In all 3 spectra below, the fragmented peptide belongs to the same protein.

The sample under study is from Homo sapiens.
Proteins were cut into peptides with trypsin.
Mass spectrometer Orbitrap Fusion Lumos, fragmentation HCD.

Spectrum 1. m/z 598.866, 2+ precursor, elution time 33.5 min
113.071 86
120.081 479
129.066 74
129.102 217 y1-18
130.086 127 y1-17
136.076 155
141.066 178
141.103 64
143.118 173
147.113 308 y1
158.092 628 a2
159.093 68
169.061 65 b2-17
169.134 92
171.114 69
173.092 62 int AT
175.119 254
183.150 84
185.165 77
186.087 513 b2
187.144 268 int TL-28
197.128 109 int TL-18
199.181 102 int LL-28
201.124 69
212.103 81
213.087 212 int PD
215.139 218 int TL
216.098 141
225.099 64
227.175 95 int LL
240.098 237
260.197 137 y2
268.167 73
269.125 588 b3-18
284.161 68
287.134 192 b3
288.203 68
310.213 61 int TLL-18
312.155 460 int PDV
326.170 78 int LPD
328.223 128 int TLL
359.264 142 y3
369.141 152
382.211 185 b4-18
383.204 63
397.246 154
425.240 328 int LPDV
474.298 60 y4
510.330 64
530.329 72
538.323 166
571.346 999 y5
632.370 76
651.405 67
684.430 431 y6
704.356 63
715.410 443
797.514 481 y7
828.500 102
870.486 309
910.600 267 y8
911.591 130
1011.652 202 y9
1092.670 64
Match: NATLLLPDVIK [0.99]

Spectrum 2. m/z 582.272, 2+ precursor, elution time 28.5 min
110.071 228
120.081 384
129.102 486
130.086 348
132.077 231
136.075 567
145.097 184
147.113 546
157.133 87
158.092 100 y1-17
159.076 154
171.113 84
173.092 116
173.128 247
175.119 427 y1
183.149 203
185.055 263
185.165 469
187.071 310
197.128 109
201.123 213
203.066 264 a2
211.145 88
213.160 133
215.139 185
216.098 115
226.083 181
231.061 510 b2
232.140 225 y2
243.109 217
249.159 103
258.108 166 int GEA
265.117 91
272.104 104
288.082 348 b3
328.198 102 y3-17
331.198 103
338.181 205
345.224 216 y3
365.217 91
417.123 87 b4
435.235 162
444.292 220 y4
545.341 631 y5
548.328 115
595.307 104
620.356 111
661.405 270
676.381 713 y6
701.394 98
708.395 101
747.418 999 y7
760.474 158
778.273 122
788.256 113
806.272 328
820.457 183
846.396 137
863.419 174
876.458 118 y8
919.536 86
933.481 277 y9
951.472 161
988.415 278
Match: DDGEAMTVLGR [0.99]

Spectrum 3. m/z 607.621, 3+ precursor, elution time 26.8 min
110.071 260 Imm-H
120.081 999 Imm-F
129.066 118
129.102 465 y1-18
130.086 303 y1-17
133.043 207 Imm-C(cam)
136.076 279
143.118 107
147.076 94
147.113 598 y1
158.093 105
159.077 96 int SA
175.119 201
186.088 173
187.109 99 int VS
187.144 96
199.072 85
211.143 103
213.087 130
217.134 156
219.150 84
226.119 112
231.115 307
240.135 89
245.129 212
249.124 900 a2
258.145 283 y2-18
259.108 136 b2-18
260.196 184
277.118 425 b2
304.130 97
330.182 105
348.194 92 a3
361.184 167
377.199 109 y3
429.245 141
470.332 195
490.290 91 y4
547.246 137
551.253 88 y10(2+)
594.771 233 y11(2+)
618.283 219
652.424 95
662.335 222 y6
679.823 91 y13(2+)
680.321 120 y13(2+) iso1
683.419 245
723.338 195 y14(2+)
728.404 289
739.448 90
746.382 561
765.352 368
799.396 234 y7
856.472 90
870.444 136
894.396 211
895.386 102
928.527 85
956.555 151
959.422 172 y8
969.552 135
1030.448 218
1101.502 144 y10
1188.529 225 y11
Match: EFVSGLSAAC[+57.0215]HGDLTEK [0.99]

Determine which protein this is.
TBC1 domain family member 9 (TBC1D9, Q6ZT07).

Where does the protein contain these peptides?
NATLLLPDVIK (212-222), DDGEAMTVLGR (726-736), EFVSGLSAACHGDLTEK (910-926).

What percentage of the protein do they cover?
Sequence coverage: 39/1266 residues, 3%.